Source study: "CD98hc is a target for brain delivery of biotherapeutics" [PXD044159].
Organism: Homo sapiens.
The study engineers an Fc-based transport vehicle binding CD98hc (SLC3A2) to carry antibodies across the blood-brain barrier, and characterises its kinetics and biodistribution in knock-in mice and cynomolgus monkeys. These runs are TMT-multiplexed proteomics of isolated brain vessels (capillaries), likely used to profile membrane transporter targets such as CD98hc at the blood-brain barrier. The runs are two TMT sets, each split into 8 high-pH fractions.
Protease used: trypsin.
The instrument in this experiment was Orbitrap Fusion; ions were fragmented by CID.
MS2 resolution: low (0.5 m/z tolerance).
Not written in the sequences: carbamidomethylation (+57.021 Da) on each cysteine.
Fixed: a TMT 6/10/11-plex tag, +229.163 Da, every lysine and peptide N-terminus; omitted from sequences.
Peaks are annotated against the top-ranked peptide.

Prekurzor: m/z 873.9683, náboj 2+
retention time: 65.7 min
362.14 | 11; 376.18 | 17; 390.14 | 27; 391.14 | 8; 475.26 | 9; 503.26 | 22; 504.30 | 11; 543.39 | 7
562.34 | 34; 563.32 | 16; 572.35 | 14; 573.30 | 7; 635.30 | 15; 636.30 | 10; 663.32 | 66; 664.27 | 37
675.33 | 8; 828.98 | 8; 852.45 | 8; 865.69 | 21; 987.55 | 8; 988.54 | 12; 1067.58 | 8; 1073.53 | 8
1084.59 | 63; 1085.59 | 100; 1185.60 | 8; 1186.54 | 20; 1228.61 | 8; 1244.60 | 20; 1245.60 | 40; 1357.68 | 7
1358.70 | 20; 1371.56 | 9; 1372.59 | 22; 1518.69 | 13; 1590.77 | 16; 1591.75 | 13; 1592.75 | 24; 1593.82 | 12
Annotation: [(663.32, "b3"), (1084.59, "y8"), (664.27, "b3 isotope"), (562.34, "y3"), (390.14, "b1"), (503.26, "b2"), (865.69, "prec-NH3++"), (1244.60, "y9"), (376.18, "y1"), (563.32, "y3 isotope"), (635.30, "a3"), (362.14, "a1"), (1371.56, "b10"), (475.26, "a2"), (987.55, "y7"), (1185.60, "b8"), (391.14, "b1 isotope"), (1067.58, "y8-NH3"), (675.33, "y4"), (1357.68, "y10")]
Suggested sequence: CICPPNTIGEK, probability 99%
Modifications: only the fixed ones
Elemental formula: C69[13C]8H129N17[15N]2O22S2
Theoretical neutral mass: 1745.9210 Da
Source protein: Laminin subunit alpha-2 (LAMA2, P24043)
Taxon: Homo sapiens
Measured neutral mass: 1745.922 Da